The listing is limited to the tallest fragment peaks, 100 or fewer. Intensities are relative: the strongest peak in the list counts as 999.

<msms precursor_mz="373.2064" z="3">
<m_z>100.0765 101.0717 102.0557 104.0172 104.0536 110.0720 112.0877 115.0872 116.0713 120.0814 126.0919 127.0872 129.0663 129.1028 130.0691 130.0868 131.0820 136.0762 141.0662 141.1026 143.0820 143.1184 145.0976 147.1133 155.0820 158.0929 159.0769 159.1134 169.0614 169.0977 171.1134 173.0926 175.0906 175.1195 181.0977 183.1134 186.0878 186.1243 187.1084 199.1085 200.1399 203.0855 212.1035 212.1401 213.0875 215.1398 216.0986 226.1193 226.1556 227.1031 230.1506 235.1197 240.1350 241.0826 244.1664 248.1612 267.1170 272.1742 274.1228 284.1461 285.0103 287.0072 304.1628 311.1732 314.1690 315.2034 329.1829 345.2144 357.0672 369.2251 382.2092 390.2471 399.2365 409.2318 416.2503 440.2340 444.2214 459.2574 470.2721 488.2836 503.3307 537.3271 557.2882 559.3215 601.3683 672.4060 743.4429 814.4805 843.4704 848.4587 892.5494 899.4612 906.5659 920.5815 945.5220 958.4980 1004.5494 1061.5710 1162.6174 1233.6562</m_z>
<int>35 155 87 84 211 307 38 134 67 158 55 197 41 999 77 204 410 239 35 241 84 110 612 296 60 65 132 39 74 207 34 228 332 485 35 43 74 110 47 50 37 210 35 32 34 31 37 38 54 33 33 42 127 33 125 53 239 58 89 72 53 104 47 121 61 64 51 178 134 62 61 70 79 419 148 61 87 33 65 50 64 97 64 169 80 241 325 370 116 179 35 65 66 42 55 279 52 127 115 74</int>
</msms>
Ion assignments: y1 +K = 147.1133, y2 +T = 248.1612, y3 +P = 345.2144, y4 +A = 416.2503, y5 +K(+57.02) = 601.3683, y6 +A = 672.4060, y7 +A = 743.4429, y8 +A = 814.4805, y9 +M = 945.5220, b2 +TA = 173.0926, y1-H2O = 129.1028, y1-NH3 = 130.0868, y2-H2O = 230.1506, y2-NH3++ = 116.0713, b2-H2O = 155.0820, a2 = 145.0976, int AMA = 274.1228, int AAAK(+57.02) = 399.2365, imm. M = 104.0536
Possible peptides:
1. TAMAAAK(+57.02)APTK: 90%
Molecular formula: C47H84N14O15S; Monoisotopic mass: 1116.5961 Da; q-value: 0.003; Protein: Large ribosomal subunit protein eL24 (Rpl24, Q8BP67); Residues: 125-135; Taxon: Mus musculus; Precursor neutral mass: 1116.597 Da; Order not shown by the fragments: T1-A2

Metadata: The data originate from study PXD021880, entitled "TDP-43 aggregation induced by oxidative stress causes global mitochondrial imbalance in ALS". The sample derives from Mus musculus. The sample was digested using trypsin. The spectra were recorded on Q Exactive HF. Where isotope peaks gave a fragment's charge, it was converted to its singly charged m/z.